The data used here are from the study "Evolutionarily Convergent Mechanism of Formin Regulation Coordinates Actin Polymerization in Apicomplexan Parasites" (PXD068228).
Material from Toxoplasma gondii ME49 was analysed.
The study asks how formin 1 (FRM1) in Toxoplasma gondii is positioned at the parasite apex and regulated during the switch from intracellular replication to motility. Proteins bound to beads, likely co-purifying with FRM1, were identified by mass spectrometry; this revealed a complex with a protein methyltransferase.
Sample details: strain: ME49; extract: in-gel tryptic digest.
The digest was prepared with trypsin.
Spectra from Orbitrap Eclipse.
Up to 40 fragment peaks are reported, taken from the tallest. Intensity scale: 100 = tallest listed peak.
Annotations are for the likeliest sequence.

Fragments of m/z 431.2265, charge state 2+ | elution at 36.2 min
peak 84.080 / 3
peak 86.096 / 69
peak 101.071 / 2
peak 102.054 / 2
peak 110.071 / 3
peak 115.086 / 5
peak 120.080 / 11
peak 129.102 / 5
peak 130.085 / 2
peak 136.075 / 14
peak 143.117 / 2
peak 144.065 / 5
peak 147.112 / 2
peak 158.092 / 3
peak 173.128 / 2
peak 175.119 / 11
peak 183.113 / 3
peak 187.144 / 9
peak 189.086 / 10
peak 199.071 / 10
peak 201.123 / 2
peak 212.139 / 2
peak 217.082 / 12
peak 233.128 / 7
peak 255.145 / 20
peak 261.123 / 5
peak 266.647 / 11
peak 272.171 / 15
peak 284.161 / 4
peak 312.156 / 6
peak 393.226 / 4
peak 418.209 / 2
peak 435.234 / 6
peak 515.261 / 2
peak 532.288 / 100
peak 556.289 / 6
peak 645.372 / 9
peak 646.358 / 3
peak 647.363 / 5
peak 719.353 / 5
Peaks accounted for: 532.29 y4 | 86.10 imm(L/I) | 255.15 y2-NH3 | 272.17 y2 | 136.08 imm(Y) | 217.08 b2 | 175.12 y1 | 266.65 y4++ | 199.07 b2-H2O | 189.09 a2 | 645.37 y5 | 233.13 int. PY-CO | 435.23 y3 | 312.16 b3-H2O | 261.12 int. PY | 158.09 y1-NH3 | 418.21 y3-NH3 | 515.26 y4-NH3
Peptide: DTIPYPR [high]
Modified residues: none | Monoisotopic mass: 860.4392 Da | Intensity explained: 78% | Cleavages seen: 5 of 6 | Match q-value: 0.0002 | Organism: Toxoplasma gondii | Neutral mass: 860.438 Da | Order not fixed by the main ion series: D1-T2